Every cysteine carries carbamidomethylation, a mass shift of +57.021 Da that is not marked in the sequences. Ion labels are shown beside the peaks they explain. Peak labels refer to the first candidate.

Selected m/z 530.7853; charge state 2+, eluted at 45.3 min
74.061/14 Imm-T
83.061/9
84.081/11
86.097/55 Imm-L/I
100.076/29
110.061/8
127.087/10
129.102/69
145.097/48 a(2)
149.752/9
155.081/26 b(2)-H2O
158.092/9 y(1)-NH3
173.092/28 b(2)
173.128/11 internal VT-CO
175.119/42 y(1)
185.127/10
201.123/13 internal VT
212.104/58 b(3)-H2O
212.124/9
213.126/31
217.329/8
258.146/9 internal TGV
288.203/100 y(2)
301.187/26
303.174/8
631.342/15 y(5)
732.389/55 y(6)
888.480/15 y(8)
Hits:
#1 ATGVTVEDLR 0.99
Bond coverage: 5 of 9
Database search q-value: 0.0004
Neutral mass: 1059.556 Da

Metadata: organism=Microbacterium sp. LEw-1055. The sample was digested using trypsin. MS instrument: Q Exactive HF.